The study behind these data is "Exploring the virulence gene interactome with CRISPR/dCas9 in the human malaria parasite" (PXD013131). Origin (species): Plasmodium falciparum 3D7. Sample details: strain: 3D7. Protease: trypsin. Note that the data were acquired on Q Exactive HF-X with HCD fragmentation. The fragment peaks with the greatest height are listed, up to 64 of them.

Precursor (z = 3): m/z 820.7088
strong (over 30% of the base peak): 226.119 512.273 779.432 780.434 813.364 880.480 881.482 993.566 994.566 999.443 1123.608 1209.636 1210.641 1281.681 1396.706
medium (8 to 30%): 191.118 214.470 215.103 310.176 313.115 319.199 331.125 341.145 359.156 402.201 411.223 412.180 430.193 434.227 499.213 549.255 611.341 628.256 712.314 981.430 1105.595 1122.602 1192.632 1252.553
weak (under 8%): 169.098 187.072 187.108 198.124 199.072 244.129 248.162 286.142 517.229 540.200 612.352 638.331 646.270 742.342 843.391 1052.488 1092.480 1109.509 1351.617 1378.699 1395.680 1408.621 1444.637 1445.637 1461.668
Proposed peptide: AFKQYANDNGVD(-18.01)GVWTYDDATK
Confidence: 0.85
Alternative assignments: nothing close
Mods: dehydration on D12
Share of listed intensity explained: 19%
Bond coverage: 11 of 21
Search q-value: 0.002
Observed mass: 2459.105 Da
Explained peaks: 248.162 is y2 +TK | 319.199 is y3 +A | 434.227 is y4 +D | 549.255 is y5 +D | 712.314 is y6 +Y | 813.364 is y7 +T | 999.443 is y8 +W | 1252.553 is y11 +D(-18.01)GV | 1351.617 is y12 +V | 1408.621 is y13 +G | 638.331 is b5 | 1052.488 is b9 | 1109.509 is b10 +G | 1461.668 is b14 | 981.430 is y8-H2O | 1092.480 is b10-NH3 | 1444.637 is b14-NH3 | 191.118 is a2 | 1445.637 is b14-NH3 iso1